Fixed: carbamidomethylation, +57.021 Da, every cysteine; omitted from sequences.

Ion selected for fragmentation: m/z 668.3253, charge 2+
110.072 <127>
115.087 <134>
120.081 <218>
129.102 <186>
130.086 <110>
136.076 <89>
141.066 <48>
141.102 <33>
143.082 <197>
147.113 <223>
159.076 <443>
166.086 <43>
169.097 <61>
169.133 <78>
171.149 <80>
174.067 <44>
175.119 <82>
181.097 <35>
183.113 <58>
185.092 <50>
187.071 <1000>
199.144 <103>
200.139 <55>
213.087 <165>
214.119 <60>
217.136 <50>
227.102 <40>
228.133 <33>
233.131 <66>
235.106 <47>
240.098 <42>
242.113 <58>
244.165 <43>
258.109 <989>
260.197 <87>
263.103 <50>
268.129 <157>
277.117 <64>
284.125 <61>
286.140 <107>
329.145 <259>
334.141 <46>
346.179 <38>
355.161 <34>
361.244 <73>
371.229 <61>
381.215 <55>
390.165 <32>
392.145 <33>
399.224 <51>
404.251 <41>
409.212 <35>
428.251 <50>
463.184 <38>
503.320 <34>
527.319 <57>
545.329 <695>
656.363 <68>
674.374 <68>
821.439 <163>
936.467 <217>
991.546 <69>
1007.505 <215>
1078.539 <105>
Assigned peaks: 147.113 y1+ +K, 260.197 y2+ +I, 361.244 y3+ +T, 545.329 y5+ +PS, 674.374 y6+ +E, 821.439 y7+ +F, 936.467 y8+ +D, 1007.505 y9+ +A, 1078.539 y10+ +A, 187.071 b2+ +DA, 258.109 b3+ +A, 329.145 b4+ +A, 129.102 y1-H2O+, 130.086 y1-NH3+, 527.319 y5-H2O+, 656.363 y6-H2O+, 240.098 b3-H2O+, 159.076 a2+, 115.087 int. AA-CO, 143.082 int. AA, 185.092 int. PS, 214.119 int. AAA, 227.102 int. EP, 235.106 int. DF-CO, 263.103 int. DF, 268.129 int. PST-H2O, 277.117 int. FE, 286.140 int. PST, 334.141 int. ADF, 392.145 int. DFE, 399.224 int. PSTI, 463.184 int. ADFE, 120.081 Imm-F
Sequence: DAAAADFEPSTIK
Probability correct: 0.99
Modifications: none; Elemental formula: C58H90N14O22; Precursor mass error: +0.5 ppm; Intensity explained: 77%; Backbone bonds with an ion: 10 of 12; Observed mass: 1334.636 Da

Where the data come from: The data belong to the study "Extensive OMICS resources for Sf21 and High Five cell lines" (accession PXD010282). The study's record names Spodoptera frugiperda and Trichoplusia ni. Sample details: strain: Sf21; material: cells; extract: tryptic peptides, high pH reversed-phase prefractionated; method: MaxQuant Andromeda peak list, HCD FTMS. enzyme=trypsin. Peaks come from MaxQuant's processed lists, in which most multiply charged fragments are given as 1+.